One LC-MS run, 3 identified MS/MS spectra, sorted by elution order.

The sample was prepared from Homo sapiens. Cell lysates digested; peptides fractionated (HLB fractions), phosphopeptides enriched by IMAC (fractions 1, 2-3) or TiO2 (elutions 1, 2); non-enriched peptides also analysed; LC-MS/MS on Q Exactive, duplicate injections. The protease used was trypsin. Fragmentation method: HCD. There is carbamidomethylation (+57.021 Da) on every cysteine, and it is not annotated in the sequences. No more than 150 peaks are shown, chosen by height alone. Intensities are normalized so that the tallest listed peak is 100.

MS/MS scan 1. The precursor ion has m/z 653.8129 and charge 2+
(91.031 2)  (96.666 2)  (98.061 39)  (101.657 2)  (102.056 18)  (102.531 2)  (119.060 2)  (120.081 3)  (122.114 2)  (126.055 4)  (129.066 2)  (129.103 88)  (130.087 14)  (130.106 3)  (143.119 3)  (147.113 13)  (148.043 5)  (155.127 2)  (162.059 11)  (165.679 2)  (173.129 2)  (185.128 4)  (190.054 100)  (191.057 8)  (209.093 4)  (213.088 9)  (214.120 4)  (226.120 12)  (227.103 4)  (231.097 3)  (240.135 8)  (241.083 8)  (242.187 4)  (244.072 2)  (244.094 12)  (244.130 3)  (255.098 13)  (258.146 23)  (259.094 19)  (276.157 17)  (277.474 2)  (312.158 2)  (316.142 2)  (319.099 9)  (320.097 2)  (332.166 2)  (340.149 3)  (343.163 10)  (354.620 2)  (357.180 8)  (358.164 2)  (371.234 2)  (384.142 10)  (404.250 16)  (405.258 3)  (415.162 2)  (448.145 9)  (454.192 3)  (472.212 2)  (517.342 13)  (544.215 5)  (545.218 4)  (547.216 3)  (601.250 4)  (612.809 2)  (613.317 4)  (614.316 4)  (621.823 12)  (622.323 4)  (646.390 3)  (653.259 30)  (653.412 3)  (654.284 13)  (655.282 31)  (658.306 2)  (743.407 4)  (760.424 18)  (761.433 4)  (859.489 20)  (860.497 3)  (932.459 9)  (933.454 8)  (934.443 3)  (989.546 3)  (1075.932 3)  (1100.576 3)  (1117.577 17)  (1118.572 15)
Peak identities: y1 +K at 147.11, y2 +E at 276.16, y3 +K at 404.25, y4 +L at 517.34, y5 +E at 646.39, y6 +N at 760.42, y7 +V at 859.49, b2 +(+43.01)-M(+15.99)E at 320.10, b3 +Q at 448.15, b4 +V at 547.22, y1-18 at 129.10, y1-17 at 130.09, y2-18 at 258.15, y6-17 at 743.41, parent-64^2+ at 621.82, VNE internal at 343.16, EQV internal at 357.18, imm(E) at 102.06, y1-18 isotope at 130.11, parent-64^2+ isotope at 622.32, y6 isotope at 761.43, y7 isotope at 860.50
Best candidate: (+43.01)-M(+15.99)EQVNELKEK (prob. 0.90)
Mods: carbamylation on the N-terminus and oxidation on M1; Molecular formula: C53H91N15O21S; Mass error: -9.3 ppm; Precursor neutral mass: 1305.611 Da

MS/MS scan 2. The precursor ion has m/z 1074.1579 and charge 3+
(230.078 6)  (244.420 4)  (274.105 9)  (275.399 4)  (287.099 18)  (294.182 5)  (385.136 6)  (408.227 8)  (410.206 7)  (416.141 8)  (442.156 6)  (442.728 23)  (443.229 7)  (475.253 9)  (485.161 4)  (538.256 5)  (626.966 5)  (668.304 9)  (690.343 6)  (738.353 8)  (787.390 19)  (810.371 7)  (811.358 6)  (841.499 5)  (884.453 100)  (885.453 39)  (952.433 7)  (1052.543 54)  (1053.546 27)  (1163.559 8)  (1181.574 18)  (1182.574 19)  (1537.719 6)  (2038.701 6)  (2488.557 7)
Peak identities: y5 at 475.25, y7 +SQ at 690.34, y8 +P at 787.39, y9 +P at 884.45, y9^2+ at 442.73, y11 +PA at 1052.54, y12 +E at 1181.57, y16 at 1537.72, b2 +(+43.01)-GE at 230.08, b3 +G at 287.10, b4 +E at 416.14, y12-18 at 1163.56, b5-18 at 485.16, GES internal at 274.11, PPV internal at 294.18, PPVN internal at 408.23, PPSQ internal at 410.21, y9^2+ isotope at 443.23, y9 isotope at 885.45, y11 isotope at 1053.55, y12 isotope at 1182.57
Best candidate: (+43.01)-GEGESPPVNGTDEAAGATGDAIEPAPPSQGAEAK (prob. 0.90)
Mods: carbamylation on the N-terminus; Molecular formula: C132H206N38O56; Mass error: +2.4 ppm; Precursor neutral mass: 3219.452 Da

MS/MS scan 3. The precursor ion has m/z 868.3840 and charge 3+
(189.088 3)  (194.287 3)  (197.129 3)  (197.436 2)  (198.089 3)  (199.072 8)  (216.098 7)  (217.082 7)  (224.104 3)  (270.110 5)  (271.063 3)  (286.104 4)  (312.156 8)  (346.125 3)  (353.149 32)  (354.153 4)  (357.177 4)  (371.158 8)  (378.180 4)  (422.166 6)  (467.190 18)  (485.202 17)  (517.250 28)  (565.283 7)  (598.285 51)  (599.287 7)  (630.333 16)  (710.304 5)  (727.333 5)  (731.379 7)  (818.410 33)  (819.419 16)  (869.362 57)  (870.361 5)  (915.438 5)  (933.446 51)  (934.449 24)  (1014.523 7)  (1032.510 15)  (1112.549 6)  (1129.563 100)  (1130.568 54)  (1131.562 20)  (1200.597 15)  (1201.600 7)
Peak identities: y4 at 517.25, y5 +L at 630.33, y6 +T at 731.38, y7 +S at 818.41, y8 +D at 933.45, y9 +V at 1032.51, y10 +P at 1129.56, y10^2+ at 565.28, y11 +A at 1200.60, b2 +(-17.03)-QS at 199.07, b3 +A at 270.11, b4 +T at 371.16, b5 +N at 485.20, b6 +L at 598.29, b7 +E at 727.33, y8-18 at 915.44, y10-17 at 1112.55, b4-18 at 353.15, b5-18 at 467.19, b7-17 at 710.30, ST internal at 189.09, PV internal at 197.13, TN-18 internal at 198.09, TN internal at 216.10, ES internal at 217.08, PVD internal at 312.16, ESE internal at 346.13, NLE internal at 357.18, b4-18 isotope at 354.15, b6 isotope at 599.29, y7 isotope at 819.42, y8 isotope at 934.45, y10 isotope at 1130.57, y10 2nd isotope at 1131.56, y11 isotope at 1201.60
Best candidate: (-17.03)-QSATNLESEEDSEAPVDSTLNNNR (prob. 0.99)
Mods: cyclisation to pyroglutamate on the N-terminus; Molecular formula: C103H163N31O48; Mass error: +1.3 ppm; Precursor neutral mass: 2602.130 Da